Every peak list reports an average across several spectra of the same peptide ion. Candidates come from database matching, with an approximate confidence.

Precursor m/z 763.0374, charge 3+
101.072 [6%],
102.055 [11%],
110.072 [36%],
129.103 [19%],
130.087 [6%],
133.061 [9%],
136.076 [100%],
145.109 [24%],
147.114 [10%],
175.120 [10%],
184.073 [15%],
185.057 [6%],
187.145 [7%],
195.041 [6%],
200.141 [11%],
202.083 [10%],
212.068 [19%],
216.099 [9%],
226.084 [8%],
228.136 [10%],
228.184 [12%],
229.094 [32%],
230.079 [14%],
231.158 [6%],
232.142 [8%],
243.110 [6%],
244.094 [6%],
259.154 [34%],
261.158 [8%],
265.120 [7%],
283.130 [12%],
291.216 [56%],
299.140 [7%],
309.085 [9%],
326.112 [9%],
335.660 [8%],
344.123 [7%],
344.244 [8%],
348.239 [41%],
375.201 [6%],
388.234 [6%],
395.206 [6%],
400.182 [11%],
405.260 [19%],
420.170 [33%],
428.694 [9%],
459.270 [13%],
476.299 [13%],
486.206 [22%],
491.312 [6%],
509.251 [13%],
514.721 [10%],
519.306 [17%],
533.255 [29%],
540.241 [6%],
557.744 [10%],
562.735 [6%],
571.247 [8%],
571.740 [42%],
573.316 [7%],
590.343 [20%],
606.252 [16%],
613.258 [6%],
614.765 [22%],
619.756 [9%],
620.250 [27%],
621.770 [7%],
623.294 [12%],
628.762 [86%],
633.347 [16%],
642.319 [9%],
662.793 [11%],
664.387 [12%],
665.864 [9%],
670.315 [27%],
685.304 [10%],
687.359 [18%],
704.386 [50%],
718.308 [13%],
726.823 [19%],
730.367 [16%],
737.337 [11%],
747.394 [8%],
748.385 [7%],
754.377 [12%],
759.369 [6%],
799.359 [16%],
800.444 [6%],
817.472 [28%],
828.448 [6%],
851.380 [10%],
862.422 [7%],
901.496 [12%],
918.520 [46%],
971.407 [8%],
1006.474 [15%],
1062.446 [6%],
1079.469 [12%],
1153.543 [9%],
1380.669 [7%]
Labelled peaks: {"291.216": "y1", "348.239": "y2", "476.299": "y3", "590.343": "y4", "704.386": "y5", "817.472": "y6", "918.520": "y7", "420.170": "b2", "533.255": "b3", "670.315": "b4", "335.660": "b4^2", "799.359": "b5", "400.182": "b5^2", "428.694": "b6^2", "971.407": "b7", "486.206": "b7^2", "514.721": "b8^2", "571.740": "b9^2", "628.762": "b10^2", "685.304": "b11^2", "459.270": "y3-17", "687.359": "y5-17", "800.444": "y6-17", "901.496": "y7-17", "562.735": "b9-18^2", "619.756": "b10-18^2", "620.250": "b10-17^2", "726.823": "b12-18^2", "642.319": "a4", "200.141": "int(NI-28)", "228.136": "int(NI)", "229.094": "int(NN)", "230.079": "int(GDG)", "243.110": "int(NQ)", "344.123": "int(GDGN)", "101.072": "Q immonium", "102.055": "E immonium", "110.072": "H immonium", "145.109": "whole tag"}
Top candidate: [iTRAQ4plex]-C[Carbamidomethyl]DIHEGDGNNITINNQGK[iTRAQ4plex]
Probability correct: 0.99
Lower-ranked matches: none
Mods: an iTRAQ 4-plex tag on the N-terminus, carbamidomethylation on C1 and an iTRAQ 4-plex tag on K18 | Calculated mass: 2286.0902 Da | Matched intensity: 54% | Backbone bonds with an ion: 16 of 17

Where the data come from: Organism: Plasmodium falciparum. The fragmentation method was HCD.